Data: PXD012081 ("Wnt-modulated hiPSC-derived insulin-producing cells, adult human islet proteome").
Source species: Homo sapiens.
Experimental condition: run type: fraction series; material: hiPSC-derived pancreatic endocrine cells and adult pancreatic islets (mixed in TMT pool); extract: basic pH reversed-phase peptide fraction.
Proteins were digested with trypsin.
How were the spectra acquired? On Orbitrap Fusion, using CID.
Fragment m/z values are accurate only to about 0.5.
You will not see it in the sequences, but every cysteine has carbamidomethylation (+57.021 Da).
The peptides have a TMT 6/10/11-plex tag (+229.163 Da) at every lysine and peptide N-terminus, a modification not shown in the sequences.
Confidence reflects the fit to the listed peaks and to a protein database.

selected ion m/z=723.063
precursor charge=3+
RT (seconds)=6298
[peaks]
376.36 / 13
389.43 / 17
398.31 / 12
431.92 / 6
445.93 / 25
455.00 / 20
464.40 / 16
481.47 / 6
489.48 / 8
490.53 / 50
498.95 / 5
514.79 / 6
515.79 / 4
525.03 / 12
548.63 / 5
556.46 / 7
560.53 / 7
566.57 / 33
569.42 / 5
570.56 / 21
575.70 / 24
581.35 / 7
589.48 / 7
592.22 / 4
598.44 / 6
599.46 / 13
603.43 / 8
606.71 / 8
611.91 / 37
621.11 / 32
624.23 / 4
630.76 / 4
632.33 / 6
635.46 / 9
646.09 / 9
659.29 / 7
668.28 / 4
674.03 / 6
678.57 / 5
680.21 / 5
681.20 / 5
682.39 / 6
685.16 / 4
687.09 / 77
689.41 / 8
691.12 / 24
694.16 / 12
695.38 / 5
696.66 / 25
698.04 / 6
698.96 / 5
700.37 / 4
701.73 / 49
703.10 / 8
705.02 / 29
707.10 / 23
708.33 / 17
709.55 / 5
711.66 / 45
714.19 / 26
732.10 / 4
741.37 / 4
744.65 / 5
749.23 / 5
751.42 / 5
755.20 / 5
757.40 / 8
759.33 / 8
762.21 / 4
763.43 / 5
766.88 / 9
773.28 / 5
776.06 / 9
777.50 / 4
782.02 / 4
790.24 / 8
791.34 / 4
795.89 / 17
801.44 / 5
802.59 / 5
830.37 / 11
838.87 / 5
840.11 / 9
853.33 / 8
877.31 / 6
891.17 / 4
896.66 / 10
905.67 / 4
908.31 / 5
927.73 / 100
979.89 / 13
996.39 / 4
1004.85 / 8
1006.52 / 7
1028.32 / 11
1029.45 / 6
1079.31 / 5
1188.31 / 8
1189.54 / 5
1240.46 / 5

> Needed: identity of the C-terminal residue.
Arginine (R)

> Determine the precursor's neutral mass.
The value is 2166.167 Da, the product of (m/z − 1.00728) and 3.

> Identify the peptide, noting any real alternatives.
1. VDHLTLACTPGSSPTLLR (prob. 0.99)

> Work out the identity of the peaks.
y9 at 927.73; y13 2+ at 687.09; b7 2+ at 490.53; b9 2+ at 621.11; y16 3+ at 575.70; b8 2+ at 570.56; b6 2+ at 455.00; y9 2+ at 464.40; b7 at 979.89; y5 at 599.46; b5 2+ at 398.31; b13-H2O 2+ at 776.06

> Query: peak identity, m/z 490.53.
mz=490.53; ion=b7 2+; description=the first 7 residues (VDHLTLA), charge 2+

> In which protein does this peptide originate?
4-hydroxyphenylpyruvate dioxygenase-like protein (HPDL, Q96IR7), residues 161 to 178.

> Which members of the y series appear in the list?
y5, y9, y13 and y16.

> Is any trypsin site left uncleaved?
None present.